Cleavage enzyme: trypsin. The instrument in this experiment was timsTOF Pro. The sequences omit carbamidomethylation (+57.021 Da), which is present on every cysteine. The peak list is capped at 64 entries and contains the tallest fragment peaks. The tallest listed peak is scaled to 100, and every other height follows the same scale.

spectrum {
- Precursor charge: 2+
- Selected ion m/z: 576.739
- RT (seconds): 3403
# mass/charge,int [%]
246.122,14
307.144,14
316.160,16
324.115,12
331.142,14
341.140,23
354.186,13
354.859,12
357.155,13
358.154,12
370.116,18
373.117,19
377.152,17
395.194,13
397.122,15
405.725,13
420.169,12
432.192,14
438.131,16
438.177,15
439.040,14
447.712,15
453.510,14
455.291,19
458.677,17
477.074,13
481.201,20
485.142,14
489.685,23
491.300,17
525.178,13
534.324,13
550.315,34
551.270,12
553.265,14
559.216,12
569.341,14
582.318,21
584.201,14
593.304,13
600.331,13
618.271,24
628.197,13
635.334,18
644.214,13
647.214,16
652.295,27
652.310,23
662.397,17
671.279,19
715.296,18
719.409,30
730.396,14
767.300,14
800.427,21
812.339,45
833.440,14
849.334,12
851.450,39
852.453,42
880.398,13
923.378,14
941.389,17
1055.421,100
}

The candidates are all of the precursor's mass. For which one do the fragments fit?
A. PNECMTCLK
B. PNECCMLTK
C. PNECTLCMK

Result: C, PNECTLCMK.

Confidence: 0.99
Assigned peaks: 438.177 = y3 | 551.270 = y4 | 652.310 = y5 | 812.339 = y6 | 941.389 = y7 | 1055.421 = y8 | 341.140 = b3 | 715.296 = b6 | 420.169 = y3-H2O | 923.378 = y7-H2O | 324.115 = b3-NH3 | 584.201 = b5-H2O